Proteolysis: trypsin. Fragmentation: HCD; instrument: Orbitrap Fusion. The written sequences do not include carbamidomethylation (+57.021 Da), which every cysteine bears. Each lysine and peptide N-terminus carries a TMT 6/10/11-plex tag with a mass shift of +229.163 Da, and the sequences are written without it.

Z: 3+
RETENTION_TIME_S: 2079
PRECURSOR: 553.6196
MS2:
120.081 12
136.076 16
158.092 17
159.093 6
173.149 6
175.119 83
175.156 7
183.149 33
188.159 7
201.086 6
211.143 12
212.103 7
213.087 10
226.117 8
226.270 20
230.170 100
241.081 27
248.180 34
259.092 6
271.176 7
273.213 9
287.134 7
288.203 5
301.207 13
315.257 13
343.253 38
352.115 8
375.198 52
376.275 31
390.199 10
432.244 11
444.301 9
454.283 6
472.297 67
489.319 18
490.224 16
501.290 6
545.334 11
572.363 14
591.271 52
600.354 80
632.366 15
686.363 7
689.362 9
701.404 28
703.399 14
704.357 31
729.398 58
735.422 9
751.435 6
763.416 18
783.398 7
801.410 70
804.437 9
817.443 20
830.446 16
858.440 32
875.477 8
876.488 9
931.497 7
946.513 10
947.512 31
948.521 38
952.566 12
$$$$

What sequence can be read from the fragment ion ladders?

A neutral mass of 1657.837 Da follows from the precursor at m/z 553.6196 with charge 3+.

y ions read from the C-terminal end; the starting point is water plus a proton (19.018):
y1 175.119: +156.101 = R
y3 375.198: +200.079 = maybe A + E; order not shown
y4 490.224: +115.026 = D
y5 591.271: +101.047 = T
y6 704.357: +113.086 = L/I
y7 801.410: +97.053 = P
Gap between the last y ion and the whole peptide (MH+): 857.43 = an unassigned stretch

Starting from a proton (1.007), the b series reads from the N-terminus:
b1 343.253: +342.246 = L/I with the terminal +229.16
b2 472.297: +129.044 = E
b3 600.354: +128.057 = Q
b4 729.398: +129.044 = E
b5 858.440: +129.042 = E

That gives LEQEEPLTD[gap 200.079]R; these steps do not settle the rest. L is written for L/I.

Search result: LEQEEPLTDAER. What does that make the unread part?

AE accounts for the 200.079 gap (calc. 200.080).
Whole peptide: calculated 1657.836 Da, measured 1657.837.

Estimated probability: 99%
Peak identities:
- 158.092: y1-NH3
- 175.119: y1
- 183.149: int(PL-CO)
- 201.086: int(AE)
- 211.143: int(PL)
- 230.170: intact tag
- 241.081: int(EE-H2O)
- 259.092: int(EE)
- 287.134: y2-NH3
- 315.257: a1
- 343.253: b1
- 375.198: y3
- 444.301: a2
- 454.283: b2-H2O
- 472.297: b2
- 490.224: y4
- 572.363: a3
- 591.271: y5
- 600.354: b3
- 701.404: a4
- 704.357: y6
- 729.398: b4
- 783.398: y7-H2O
- 801.410: y7
- 830.446: a5
- 858.440: b5